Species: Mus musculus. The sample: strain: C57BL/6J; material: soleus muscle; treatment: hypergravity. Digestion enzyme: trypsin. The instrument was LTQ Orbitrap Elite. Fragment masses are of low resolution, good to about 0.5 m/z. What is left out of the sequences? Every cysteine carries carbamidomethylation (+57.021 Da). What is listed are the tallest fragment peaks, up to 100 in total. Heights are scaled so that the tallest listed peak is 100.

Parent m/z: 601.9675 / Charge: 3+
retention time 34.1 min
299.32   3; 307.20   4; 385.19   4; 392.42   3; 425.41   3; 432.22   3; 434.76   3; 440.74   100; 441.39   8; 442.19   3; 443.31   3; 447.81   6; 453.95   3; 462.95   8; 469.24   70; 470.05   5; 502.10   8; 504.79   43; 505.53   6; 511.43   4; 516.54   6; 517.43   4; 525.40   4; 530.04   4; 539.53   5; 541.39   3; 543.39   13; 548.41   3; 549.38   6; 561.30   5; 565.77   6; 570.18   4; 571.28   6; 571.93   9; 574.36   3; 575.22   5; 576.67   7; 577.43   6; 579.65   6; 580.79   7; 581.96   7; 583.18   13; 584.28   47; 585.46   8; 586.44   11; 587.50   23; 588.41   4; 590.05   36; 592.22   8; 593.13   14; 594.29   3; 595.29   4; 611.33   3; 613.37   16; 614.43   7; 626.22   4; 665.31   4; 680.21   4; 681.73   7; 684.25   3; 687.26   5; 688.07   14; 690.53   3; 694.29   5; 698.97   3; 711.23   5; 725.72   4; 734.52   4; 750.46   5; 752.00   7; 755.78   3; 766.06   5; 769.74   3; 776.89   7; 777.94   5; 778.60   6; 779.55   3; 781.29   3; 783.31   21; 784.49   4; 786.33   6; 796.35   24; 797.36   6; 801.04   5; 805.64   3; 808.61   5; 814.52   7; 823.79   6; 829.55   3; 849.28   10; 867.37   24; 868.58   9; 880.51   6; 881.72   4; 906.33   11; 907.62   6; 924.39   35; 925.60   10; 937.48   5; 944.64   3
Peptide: TGP(+15.99)P(+15.99)GPSGIAGPP(+15.99)GPP(+15.99)GAAGK (more likely than not)
Annotated peaks:
- y10 2+, 440.74
- y11 2+, 469.24
- y12 2+, 504.79
- b14-H2O 2+, 587.50
- y14 2+, 590.05
- y7, 613.37
- y7 isotope, 614.43
- b7, 626.22
- y9, 783.31
- y9 isotope, 784.49
- b9, 796.35
- b9 isotope, 797.36
- b10-H2O, 849.28
- b10, 867.37
- b11-H2O, 906.33
- b11, 924.39
- y11, 937.48